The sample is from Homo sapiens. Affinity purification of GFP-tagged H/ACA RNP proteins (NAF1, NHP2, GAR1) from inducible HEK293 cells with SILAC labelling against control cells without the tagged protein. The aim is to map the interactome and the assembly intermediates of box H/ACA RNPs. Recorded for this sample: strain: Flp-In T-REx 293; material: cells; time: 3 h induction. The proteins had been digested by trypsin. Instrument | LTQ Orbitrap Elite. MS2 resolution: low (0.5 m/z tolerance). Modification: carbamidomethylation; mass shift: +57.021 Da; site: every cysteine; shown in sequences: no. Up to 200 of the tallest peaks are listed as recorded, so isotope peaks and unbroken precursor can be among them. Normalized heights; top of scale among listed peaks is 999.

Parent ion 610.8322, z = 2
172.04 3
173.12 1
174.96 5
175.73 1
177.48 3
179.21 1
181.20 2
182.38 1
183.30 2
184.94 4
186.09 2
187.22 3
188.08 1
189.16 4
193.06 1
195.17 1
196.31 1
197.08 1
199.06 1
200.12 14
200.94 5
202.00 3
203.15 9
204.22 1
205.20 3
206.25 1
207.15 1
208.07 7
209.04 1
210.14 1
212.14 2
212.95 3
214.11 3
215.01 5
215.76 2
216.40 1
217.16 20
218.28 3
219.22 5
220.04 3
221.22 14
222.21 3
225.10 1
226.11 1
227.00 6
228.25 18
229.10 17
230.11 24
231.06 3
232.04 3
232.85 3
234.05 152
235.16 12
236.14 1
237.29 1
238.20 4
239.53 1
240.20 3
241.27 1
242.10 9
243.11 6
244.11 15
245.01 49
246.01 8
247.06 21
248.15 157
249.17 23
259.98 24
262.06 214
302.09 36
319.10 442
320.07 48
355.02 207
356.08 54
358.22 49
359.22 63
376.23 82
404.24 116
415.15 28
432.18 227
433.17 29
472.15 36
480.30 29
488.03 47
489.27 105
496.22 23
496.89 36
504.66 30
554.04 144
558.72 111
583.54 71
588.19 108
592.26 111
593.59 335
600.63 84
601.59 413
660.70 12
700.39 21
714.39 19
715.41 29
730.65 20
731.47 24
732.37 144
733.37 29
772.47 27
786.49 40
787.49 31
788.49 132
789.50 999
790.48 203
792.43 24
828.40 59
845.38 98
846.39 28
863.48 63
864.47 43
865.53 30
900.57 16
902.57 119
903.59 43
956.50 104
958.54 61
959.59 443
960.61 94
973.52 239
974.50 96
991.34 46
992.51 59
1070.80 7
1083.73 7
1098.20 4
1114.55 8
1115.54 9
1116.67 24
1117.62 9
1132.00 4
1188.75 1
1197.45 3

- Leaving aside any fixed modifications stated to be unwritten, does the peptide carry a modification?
  Yes. The peptide carries the following: a SILAC label on K11.

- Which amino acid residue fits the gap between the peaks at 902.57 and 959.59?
  The step is 57.02; glycine (G) has residue mass 57.02 and matches it.

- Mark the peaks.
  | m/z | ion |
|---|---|
| 248.15 | y2 +PK(+4.03) |
| 376.23 | y3 +Q |
| 489.27 | y4 +I |
| 732.37 | y6 +QD |
| 789.50 | y7 +G |
| 902.57 | y8 +I |
| 959.59 | y9 +G |
| 480.30 | y9^2 |
| 554.04 | y10^2 +F |
| 262.06 | b2 +NF |
| 319.10 | b3 +G |
| 432.18 | b4 +I |
| 845.38 | b8 |
| 973.52 | b9 +Q |
| 230.11 | y2-18 |
| 358.22 | y3-18 |
| 359.22 | y3-17 |
| 772.47 | y7-17 |
| 245.01 | b2-17 |
| 302.09 | b3-17 |
| 415.15 | b4-17 |
| 472.15 | b5-17 |
| 828.40 | b8-17 |
| 956.50 | b9-17 |
| 234.05 | a2 |
| 404.24 | a4 |
| 601.59 | prec-18^2 |
| 433.17 | b4 iso1 |
| 733.37 | y6 iso1 |
| 790.48 | y7 iso1 |
| 846.39 | b8 iso1 |
| 903.59 | y8 iso1 |
| 960.61 | y9 iso1 |
| 974.50 | b9 iso1 |

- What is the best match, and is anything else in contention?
  NFGIGQDIQPK(+4.03) 0.99

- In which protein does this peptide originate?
  Large ribosomal subunit protein eL8 (RPL7A, P62424), residues 38 to 48.

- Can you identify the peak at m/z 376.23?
  The peak at m/z 376.23 is y3: the last 3 residues (QPK), charge 1+.